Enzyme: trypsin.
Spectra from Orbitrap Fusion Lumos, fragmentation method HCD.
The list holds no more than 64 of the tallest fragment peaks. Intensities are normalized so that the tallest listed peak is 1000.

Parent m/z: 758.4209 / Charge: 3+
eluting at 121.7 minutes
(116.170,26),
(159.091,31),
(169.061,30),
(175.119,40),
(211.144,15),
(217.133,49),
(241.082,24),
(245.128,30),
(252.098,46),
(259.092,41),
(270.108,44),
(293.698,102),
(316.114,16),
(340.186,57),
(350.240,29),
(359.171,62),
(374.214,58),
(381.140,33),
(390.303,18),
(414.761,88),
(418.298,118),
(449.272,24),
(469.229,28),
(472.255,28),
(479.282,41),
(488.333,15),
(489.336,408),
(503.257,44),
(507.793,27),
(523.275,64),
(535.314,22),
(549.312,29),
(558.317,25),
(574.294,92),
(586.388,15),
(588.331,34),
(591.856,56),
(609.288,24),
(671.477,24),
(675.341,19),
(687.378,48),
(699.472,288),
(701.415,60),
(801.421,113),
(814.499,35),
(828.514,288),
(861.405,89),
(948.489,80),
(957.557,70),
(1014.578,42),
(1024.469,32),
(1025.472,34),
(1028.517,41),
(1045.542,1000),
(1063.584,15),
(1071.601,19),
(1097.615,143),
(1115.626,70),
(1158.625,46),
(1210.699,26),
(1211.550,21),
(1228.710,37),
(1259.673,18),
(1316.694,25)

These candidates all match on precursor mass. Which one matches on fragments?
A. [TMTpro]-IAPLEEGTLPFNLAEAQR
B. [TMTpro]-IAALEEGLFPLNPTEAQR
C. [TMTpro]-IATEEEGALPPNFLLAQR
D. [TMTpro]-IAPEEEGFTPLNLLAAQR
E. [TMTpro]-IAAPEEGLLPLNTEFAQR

Choice A, [TMTpro]-IAPLEEGTLPFNLAEAQR. Counting the matched b and y ions gives 21 for A, 5 for B, 4 for C, 5 for D and 4 for E.

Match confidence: 99%
Fragment matches: y1 +R 175.12, y3 +AQ 374.21, y4 +E 503.26, y5 +A 574.29, y6 +L 687.38, y7 +N 801.42, y8 +F 948.49, y9 +P 1045.54, y9²⁺ 523.28, y10 +L 1158.63, y11 +T 1259.67, y12 +G 1316.69, b1 +[TMTpro]-I 418.30, b2 +A 489.34, b3 +P 586.39, b4 +L 699.47, b5 +E 828.51, b6 +E 957.56, b7 +G 1014.58, b8 +T 1115.63, b9 +L 1228.71, y9-NH3 1028.52, b8-H2O 1097.62, b9-H2O 1210.70, a1 390.30, a4 671.48, PL internal 211.14, PF-CO internal 217.13, EE-H2O internal 241.08, PF internal 245.13, EE internal 259.09, EEG internal 316.11, PLE internal 340.19, PFN internal 359.17, PLEE internal 469.23, LPFN internal 472.26